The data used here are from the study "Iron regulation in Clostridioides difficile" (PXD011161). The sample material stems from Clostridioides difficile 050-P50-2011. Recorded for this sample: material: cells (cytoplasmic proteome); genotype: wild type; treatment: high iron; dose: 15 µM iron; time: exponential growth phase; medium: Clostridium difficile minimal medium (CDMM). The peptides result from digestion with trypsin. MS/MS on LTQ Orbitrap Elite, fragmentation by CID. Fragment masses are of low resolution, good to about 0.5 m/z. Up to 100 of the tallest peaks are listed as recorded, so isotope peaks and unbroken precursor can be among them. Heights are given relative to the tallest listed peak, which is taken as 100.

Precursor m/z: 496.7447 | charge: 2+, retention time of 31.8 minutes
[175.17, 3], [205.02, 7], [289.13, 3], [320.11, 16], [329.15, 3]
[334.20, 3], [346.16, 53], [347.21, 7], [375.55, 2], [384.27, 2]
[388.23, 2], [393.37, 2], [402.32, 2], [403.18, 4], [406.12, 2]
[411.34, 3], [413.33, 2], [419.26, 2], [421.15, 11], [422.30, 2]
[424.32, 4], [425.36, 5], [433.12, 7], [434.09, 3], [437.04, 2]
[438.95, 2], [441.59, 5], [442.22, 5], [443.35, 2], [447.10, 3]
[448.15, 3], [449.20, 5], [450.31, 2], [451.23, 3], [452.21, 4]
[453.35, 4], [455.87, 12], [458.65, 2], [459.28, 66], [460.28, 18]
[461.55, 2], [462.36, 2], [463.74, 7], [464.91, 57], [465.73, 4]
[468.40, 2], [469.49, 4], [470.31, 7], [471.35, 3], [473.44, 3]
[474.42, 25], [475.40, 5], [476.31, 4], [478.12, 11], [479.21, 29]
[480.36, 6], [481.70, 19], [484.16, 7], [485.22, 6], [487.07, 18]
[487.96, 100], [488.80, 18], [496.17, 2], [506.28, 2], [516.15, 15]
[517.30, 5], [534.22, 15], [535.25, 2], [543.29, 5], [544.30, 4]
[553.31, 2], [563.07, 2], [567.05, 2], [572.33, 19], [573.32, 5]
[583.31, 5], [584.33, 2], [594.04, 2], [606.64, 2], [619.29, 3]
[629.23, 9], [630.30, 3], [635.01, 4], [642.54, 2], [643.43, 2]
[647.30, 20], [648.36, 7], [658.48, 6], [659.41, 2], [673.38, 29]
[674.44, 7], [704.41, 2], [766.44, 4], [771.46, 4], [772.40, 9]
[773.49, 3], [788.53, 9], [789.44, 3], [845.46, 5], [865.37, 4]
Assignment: M[Oxidation]GDTILGNR (near certain, 99%)
Precursor error: -0.8 ppm | Bond coverage: 8 of 8 | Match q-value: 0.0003 | Observed mass: 991.475 Da
Peak labels:
ion	m/z
prec-H2O++	487.96
y4+	459.28
y3+	346.16
y6+	673.38
b6+	647.30
y5+	572.33
y4+ 13C	460.28
b3+	320.11
b5-H2O+	516.15
b5+	534.22
b4+	421.15
y7+	788.53
b6-H2O+	629.23
y6+ 13C	674.44
b2+	205.02
b6+ 13C	648.36
y5+ 13C	573.32
y4-NH3+	442.22
y8+	845.46
b5-H2O+ 13C	517.30
b4-H2O+	403.18
b6-H2O+ 13C	630.30
y2+	289.13
y1+	175.17
y7+ 13C	789.44
y3-NH3+	329.15
b4+ 13C	422.30
b5+ 13C	535.25
b7+	704.41
y4-NH3+ 13C	443.35